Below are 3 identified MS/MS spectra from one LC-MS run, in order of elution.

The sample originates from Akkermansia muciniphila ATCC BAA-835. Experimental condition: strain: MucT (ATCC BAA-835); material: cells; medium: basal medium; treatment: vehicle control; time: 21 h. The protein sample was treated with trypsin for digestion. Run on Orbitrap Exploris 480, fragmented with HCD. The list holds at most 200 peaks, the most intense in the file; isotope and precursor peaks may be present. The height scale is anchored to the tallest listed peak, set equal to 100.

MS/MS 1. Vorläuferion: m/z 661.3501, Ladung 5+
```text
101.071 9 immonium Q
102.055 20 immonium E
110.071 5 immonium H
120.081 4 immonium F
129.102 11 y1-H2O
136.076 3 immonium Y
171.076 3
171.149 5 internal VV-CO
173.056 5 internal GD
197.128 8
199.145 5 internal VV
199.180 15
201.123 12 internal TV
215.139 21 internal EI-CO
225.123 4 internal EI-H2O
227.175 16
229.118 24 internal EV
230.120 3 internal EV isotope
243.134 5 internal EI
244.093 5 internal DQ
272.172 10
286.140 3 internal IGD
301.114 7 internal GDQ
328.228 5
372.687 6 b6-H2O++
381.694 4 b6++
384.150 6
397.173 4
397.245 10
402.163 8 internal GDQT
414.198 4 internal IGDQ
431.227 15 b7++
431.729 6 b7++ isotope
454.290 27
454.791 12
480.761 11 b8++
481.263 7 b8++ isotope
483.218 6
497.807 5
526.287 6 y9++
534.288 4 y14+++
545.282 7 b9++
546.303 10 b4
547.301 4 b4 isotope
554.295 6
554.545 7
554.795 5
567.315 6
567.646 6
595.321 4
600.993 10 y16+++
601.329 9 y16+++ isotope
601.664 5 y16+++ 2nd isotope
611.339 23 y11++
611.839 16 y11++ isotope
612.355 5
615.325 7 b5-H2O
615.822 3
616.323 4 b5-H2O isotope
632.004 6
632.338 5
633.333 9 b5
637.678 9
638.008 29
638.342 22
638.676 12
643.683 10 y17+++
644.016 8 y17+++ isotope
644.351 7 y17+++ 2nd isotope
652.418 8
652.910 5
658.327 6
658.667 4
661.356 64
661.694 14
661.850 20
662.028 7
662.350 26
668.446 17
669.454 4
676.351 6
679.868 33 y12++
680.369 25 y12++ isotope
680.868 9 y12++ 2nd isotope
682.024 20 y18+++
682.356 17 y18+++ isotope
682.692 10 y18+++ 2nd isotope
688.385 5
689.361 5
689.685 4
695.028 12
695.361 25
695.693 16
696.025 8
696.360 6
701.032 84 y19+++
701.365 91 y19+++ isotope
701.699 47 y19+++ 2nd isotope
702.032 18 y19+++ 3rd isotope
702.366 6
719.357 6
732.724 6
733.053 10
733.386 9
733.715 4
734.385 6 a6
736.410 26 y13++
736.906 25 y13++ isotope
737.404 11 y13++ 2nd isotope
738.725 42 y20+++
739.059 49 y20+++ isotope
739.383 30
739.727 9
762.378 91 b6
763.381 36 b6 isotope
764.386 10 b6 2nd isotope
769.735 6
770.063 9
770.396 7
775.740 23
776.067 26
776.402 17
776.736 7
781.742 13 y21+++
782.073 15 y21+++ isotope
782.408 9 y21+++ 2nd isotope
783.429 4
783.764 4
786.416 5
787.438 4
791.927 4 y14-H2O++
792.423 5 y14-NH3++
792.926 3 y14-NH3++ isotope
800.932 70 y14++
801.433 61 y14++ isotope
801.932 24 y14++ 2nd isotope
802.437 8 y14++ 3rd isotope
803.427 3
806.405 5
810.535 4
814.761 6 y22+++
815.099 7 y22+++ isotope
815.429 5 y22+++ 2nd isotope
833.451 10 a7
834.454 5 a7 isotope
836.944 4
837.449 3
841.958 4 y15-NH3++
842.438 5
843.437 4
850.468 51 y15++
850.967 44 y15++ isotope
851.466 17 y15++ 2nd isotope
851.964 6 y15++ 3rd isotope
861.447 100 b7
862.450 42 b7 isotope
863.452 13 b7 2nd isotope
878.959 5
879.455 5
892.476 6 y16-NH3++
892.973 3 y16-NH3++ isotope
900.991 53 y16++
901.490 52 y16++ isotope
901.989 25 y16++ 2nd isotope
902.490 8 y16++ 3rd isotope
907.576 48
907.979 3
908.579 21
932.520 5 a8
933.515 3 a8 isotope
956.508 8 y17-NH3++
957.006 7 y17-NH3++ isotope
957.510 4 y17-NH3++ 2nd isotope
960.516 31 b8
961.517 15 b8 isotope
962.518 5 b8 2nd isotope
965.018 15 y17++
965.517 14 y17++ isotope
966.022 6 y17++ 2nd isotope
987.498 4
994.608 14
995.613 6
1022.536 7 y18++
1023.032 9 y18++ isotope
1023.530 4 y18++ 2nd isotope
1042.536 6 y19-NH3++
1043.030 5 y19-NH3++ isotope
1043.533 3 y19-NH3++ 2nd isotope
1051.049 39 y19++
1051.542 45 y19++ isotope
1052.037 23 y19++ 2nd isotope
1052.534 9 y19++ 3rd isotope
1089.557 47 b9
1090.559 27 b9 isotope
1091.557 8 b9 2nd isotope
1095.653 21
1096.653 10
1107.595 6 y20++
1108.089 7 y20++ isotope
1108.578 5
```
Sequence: RLFESEVVEIGDQTVEIHGIAREAGYRTK [confident]

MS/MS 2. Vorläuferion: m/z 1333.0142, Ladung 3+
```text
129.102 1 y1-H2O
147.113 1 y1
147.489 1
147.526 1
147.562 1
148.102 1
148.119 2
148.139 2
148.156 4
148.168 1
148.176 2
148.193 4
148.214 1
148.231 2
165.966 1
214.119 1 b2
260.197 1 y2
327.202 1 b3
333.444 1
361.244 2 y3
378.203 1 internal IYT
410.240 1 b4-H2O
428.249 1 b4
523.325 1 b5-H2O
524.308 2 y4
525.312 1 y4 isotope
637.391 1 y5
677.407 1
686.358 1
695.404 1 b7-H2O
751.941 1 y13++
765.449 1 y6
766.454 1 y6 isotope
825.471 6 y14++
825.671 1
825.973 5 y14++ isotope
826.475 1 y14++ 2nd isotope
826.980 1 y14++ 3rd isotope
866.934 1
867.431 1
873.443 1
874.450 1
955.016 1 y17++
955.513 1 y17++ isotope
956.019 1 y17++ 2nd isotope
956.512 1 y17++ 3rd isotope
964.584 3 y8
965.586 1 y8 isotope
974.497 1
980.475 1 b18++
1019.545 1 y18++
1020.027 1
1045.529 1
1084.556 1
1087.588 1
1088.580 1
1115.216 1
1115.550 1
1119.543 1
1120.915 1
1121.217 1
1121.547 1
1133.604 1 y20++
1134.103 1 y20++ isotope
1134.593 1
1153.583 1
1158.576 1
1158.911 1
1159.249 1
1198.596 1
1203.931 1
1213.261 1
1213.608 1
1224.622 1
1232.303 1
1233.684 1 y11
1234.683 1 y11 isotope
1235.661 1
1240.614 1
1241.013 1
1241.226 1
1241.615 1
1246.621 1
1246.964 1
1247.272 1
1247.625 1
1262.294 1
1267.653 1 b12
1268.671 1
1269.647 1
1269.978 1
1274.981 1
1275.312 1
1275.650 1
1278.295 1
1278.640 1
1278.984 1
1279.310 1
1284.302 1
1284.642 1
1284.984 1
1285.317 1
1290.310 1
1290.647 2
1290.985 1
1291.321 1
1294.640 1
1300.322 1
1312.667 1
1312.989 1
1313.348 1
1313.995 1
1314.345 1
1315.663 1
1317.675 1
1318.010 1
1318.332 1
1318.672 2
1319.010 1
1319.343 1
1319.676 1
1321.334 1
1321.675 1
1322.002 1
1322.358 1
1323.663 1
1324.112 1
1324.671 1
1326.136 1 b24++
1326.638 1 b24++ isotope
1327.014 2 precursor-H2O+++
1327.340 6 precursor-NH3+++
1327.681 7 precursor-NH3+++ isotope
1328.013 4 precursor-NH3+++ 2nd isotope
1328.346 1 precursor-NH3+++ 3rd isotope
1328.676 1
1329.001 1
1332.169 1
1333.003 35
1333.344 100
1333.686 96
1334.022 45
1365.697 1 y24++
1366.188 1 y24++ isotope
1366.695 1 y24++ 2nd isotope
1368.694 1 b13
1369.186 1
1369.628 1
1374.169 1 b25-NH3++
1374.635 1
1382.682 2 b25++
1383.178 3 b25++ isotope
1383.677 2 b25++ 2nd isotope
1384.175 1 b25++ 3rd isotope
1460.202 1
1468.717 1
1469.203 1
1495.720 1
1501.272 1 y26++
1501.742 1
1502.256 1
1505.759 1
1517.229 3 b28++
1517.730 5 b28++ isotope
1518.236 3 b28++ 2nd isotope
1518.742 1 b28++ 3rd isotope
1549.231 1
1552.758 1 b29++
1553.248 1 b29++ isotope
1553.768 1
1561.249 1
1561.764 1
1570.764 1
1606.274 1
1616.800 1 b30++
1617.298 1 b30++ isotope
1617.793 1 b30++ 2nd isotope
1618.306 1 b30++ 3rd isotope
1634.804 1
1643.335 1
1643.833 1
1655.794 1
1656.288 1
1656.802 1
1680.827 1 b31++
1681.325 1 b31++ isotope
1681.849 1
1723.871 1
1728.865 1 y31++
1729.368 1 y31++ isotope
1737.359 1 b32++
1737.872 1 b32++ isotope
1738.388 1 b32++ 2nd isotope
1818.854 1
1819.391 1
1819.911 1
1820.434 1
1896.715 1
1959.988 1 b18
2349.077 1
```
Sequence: VNLTITAGPERDTSFEVEEGSDFRIPGDAKQIYTLK [confident]

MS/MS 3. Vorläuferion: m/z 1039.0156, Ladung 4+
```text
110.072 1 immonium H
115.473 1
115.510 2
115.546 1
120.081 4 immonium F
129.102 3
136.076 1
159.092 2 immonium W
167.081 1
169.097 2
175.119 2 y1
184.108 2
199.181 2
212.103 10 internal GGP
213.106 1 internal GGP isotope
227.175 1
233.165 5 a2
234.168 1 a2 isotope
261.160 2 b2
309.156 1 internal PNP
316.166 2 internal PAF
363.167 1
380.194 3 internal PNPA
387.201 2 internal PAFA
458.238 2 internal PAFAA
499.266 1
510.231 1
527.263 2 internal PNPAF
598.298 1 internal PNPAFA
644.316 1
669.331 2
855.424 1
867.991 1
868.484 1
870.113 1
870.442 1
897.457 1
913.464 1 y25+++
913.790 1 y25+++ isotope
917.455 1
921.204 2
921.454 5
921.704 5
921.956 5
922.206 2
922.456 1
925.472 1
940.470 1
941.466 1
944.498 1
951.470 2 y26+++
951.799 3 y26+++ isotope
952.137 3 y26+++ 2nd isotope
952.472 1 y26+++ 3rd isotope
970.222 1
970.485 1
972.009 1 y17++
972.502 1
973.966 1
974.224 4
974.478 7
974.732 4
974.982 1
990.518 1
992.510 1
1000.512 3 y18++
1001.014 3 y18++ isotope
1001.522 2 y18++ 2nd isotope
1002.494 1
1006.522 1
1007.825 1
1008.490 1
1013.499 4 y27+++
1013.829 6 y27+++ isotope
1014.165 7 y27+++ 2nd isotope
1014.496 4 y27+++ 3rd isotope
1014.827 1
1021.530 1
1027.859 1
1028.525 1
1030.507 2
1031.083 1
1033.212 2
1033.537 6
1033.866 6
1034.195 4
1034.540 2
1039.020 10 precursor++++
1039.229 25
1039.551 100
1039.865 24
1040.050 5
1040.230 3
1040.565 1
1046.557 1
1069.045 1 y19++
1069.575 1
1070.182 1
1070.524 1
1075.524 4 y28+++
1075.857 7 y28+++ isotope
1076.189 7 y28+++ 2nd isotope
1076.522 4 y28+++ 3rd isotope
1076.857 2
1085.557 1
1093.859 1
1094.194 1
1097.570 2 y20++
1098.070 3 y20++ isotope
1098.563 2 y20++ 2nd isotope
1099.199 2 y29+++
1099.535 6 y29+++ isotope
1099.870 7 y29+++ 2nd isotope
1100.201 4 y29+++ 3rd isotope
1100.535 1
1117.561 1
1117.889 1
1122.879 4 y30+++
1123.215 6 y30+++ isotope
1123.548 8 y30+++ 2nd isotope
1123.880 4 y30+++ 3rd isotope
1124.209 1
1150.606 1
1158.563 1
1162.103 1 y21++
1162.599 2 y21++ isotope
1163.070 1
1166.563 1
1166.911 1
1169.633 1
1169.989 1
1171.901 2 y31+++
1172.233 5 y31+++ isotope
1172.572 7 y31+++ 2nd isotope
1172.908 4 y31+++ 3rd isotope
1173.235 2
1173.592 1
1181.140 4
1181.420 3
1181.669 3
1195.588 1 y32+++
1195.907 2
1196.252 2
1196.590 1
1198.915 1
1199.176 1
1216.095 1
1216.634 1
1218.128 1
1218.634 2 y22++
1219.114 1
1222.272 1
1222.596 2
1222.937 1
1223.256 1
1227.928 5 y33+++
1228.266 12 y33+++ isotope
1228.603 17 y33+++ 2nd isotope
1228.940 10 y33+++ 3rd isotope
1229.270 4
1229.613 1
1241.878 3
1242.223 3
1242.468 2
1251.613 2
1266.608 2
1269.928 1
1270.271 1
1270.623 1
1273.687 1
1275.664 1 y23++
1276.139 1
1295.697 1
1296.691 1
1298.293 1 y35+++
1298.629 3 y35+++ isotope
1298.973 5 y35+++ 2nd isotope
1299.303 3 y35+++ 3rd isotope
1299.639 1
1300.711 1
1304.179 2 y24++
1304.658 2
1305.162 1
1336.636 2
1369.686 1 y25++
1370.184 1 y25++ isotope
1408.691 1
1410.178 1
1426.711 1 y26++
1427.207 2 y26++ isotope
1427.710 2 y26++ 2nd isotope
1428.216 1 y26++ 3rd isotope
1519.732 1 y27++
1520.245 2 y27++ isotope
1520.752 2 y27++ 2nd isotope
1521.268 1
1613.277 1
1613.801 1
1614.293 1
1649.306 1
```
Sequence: FIPNPAFAAWWNMGNLEGHGGPLSQQQINKMAQMGRR [probable]